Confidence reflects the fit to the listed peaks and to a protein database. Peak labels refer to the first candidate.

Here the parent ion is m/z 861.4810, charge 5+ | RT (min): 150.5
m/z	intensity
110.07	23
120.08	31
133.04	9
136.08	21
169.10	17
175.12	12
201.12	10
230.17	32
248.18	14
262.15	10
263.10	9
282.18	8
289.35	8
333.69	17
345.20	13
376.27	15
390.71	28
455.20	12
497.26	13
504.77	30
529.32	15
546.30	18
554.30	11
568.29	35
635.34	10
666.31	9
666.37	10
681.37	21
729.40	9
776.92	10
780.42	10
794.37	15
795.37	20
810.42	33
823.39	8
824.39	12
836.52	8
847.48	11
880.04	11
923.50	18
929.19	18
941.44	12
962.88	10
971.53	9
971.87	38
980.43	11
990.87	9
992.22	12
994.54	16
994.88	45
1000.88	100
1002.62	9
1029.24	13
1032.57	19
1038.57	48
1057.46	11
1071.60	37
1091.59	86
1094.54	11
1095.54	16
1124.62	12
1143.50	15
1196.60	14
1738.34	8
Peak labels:
ion	m/z
H immonium	110.07
F immonium	120.08
C(cam) immonium	133.04
Y immonium	136.08
int(PA)	169.10
y1	175.12
int(LS)	201.12
whole tag	230.17
int(PAL)	282.18
y4	497.26
y10²⁺	546.30
y5	568.29
b3	666.31
y6	681.37
b4	794.37
y7	810.42
y8	923.50
b18³⁺	929.19
b19³⁺	971.87
b6	980.43
y9	994.54
b20³⁺	1000.88
b21³⁺	1038.57
b22³⁺	1071.60
y10	1091.59
b7	1143.50
Candidates, best first:
  [TMT6plex]-C[Carbamidomethyl]EFQDAYVLLSEK[TMT6plex]K[TMT6plex]ISSVQSIVPALEIANAHR (0.99)
Mods: a TMT 6/10/11-plex tag on the N-terminus, carbamidomethylation on C1, a TMT 6/10/11-plex tag on K13 and a TMT 6/10/11-plex tag on K14 | Error: +0.7 ppm | Backbone bonds with an ion: 16 of 31 | Protein's organism: Felis catus

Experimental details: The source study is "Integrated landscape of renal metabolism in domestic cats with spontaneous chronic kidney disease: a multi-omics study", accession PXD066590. The sample under study is from Felis catus. Conditions of this sample: material: kidney cortex. The protein sample was treated with trypsin for digestion. Data acquired on Orbitrap Fusion Lumos.